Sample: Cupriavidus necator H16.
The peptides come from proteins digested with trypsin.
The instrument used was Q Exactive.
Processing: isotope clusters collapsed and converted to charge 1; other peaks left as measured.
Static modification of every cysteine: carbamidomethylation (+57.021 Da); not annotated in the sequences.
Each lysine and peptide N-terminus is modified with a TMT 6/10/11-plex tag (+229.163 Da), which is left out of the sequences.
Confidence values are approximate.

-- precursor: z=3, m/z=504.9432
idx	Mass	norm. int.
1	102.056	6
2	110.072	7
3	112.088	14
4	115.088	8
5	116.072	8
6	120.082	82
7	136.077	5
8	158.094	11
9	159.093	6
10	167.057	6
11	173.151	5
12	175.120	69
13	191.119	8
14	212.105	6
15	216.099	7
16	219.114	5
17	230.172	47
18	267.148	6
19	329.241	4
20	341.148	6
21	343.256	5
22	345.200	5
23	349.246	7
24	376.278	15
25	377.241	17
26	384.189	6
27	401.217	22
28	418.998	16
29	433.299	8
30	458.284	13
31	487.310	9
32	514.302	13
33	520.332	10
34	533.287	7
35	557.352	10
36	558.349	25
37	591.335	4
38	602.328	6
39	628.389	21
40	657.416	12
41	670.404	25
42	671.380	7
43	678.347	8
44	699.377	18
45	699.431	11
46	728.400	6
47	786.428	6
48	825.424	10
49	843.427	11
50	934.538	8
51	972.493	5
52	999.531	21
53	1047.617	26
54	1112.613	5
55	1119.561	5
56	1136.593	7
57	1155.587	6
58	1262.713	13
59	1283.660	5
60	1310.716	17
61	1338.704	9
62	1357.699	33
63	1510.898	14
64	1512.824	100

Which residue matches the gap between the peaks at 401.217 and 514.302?
A difference of 113.085 is observed; it matches leucine or isoleucine (L/I), residue mass 113.084.

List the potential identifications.
FFFGDRLPER
Match confidence: confident, 99%
Next best: none close

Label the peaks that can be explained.
y1 = 175.120, y3 = 401.217, y4 = 514.302, y5 = 670.404, y9 = 1136.593, b1 = 377.241, b3 = 671.380, b4 = 728.400, b5 = 843.427, b6 = 999.531, b7 = 1112.613, b9 = 1338.704, y1-NH3 = 158.094, y3-NH3 = 384.189, y8-NH3 = 972.493, y9-NH3 = 1119.561, b5-H2O = 825.424, a1 = 349.246, a9 = 1310.716, precursor = 1512.824, imm. E = 102.056, imm. R-NH3 = 112.088, imm. F = 120.082, cleaved tag = 230.172

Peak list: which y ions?
y1, y3, y4, y5 and y9.

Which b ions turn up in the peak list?
b1, b3, b4, b5, b6, b7 and b9.

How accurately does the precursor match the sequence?
Taking 504.9435 as the calculated m/z, the error equals -0.7 ppm.